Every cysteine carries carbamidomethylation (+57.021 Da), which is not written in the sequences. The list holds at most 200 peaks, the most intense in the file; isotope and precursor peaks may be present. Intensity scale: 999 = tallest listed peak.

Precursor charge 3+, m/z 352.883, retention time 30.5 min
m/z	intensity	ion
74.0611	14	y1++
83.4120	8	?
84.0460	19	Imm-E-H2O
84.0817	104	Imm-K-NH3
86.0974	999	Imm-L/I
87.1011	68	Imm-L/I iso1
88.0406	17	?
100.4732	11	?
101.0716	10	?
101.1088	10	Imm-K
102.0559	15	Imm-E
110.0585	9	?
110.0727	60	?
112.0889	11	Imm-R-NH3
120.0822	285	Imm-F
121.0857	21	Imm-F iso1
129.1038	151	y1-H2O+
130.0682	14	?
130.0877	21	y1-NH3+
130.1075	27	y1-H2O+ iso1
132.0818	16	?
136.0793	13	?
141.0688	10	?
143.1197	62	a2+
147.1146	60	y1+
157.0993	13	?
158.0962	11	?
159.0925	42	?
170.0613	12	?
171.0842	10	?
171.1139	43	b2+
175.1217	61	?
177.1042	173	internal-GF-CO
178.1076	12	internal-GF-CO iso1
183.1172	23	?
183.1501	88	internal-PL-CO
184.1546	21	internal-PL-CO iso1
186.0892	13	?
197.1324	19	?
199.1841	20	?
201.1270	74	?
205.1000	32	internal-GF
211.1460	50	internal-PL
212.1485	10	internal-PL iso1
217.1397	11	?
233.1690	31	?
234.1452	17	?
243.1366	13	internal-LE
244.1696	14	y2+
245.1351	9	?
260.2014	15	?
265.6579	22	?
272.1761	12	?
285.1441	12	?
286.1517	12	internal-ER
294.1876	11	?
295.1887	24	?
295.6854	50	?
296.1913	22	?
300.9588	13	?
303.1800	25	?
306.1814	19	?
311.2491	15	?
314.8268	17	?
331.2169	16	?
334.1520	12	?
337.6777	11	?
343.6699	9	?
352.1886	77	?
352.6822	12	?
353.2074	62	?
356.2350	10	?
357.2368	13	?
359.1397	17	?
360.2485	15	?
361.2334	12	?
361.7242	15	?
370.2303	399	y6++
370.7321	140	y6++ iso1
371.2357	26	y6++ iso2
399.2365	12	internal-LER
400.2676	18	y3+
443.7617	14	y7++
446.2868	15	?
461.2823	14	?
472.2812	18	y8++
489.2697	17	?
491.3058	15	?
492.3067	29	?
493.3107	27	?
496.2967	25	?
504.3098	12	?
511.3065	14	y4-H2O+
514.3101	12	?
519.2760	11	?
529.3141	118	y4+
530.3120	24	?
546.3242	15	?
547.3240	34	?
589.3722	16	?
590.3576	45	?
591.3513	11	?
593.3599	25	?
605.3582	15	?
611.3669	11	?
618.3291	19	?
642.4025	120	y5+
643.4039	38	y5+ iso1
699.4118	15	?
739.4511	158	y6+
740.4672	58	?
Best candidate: LGFPLERPK (99%)
PTMs: none
Monoisotopic mass: 1055.6128 Da
Matched intensity: 69%
Backbone bonds with an ion: 8 of 8
Protein: Citrate synthase, mitochondrial (CS, O75390)
Residues: 442-450
Species: Homo sapiens
Observed mass: 1055.627 Da
Cleavage: one end was not made by the enzyme

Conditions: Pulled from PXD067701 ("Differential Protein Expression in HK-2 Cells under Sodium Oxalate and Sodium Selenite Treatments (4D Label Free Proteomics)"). Sample species: Homo sapiens. Recorded for this sample: strain: HK-2; material: cells. Digest: trypsin. The instrument was Q Exactive, and the fragmentation method was HCD.